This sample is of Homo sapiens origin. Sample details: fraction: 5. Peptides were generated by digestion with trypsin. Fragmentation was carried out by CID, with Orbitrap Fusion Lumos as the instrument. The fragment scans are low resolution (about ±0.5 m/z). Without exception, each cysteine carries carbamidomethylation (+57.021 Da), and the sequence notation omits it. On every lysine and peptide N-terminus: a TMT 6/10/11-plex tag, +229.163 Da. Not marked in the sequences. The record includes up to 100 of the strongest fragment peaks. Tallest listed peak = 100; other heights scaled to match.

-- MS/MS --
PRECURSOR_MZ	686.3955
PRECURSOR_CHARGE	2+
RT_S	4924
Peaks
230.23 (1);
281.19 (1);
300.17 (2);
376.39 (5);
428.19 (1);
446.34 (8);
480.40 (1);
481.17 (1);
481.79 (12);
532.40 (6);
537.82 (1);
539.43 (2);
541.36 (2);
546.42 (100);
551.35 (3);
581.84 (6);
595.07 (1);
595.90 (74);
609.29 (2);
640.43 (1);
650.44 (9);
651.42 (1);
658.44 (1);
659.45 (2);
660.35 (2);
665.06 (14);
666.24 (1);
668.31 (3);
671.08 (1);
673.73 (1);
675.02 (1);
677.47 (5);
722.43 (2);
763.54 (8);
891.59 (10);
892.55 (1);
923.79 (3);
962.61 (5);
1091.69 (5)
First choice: HIAVLQAEVY
Certainty: 99%
Cleavages seen: 7 of 9
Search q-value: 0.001
Termini: one end was not made by the enzyme
Labelled peaks: 281.19 [y2], 446.34 [b6(2+)], 481.79 [b7(2+)], 546.42 [b8(2+)], 551.35 [b3], 595.90 [b9(2+)], 650.44 [b4], 651.42 [b4+i], 677.47 [parent-H2O(2+)], 722.43 [y6], 763.54 [b5], 891.59 [b6], 962.61 [b7], 1091.69 [b8]